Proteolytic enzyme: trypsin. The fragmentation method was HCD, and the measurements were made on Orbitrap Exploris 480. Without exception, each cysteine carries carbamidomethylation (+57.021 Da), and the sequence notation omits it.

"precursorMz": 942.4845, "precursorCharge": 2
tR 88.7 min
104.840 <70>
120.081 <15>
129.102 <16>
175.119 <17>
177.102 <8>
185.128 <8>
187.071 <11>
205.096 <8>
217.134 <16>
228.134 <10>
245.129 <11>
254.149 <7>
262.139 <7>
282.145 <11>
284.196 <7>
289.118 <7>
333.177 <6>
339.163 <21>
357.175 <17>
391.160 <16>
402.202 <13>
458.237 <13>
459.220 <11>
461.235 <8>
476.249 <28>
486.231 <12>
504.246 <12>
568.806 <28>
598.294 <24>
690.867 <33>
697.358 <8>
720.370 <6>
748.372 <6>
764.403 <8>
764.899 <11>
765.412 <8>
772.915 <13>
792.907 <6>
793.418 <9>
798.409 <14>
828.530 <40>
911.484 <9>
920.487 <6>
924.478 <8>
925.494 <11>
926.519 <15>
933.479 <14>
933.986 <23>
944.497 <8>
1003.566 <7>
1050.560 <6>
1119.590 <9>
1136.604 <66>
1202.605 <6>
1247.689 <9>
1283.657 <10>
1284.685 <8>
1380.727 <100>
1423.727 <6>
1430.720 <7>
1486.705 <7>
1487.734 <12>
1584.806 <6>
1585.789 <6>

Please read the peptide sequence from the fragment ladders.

Precursor (2+) at m/z 942.4845: neutral mass 1882.954 Da.

y-ion series, C-terminus onward, starting at 19.018 (water plus a proton):
y2 262.139: +243.121 = tentatively D + K, or R + S, order unknown
y3 333.177: +71.038 = A
y4 461.235: +128.058 = Q
y5 598.294: +137.059 = H
y6 697.358: +99.064 = V
y7 798.409: +101.051 = T
y8 911.484: +113.075 = L/I
y10 1136.604: +225.120 = tentatively P + Q, order unknown
y11 1283.657: +147.053 = F
y12 1380.727: +97.070 = P
y14 1584.806: +204.079 = tentatively F + G, order unknown
MH+ - last y ion: 299.16 = tentatively L/I + W, order unknown

b series read N-terminus first; origin at a proton (1.007):
b ion 187.071: +186.064 = tentatively W, or A + D, or E + G, order unknown
b ion 357.175: +170.104 = tentatively A + V, or G + L/I, order unknown
b ion 504.246: +147.071 = F
b ion 748.372: +244.126 = tentatively F + P, or L/I + M, order unknown
b ion 1423.727: +675.355 = a gap of unknown composition

The complement of y 1584.806 lies 113.09 from b 187.071: L/I
The complement of y 1584.806 lies 57.01 from b 357.175: G

Result: [186.064]LGFPF[225.120]LTVHQA[243.121], incomplete where a mass is shown. L = Leu or Ile.

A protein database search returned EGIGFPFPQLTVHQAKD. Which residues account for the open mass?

186.064: EG, 186.064 by calculation
225.120: PQ, 225.111 by calculation
243.121: KD, 243.122 by calculation
Its calculated mass is 1882.958 Da, and the precursor gives 1882.954.

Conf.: 99%
Marked peaks:
immonium F: 120.081
int(GF-28): 177.102
b2: 187.071
int(GF): 205.096
int(FP-28): 217.134
int(GIG): 228.134
int(FP): 245.129
y2: 262.139
b3-18: 282.145
y3: 333.177
b4-18: 339.163
b4: 357.175
y4: 461.235
a5: 476.249
b5-18: 486.231
b5: 504.246
y10^2: 568.806
y5: 598.294
y12^2: 690.867
y6: 697.358
a7: 720.370
b7: 748.372
y13^2: 764.403
y13^2 M+1: 764.899
y14^2: 792.907
y7: 798.409
y8: 911.484
precursor-18^2: 933.479
precursor-18^2 M+1: 933.986
y10-17: 1119.590
y10: 1136.604
y11: 1283.657
y12: 1380.727
b13: 1423.727
y14: 1584.806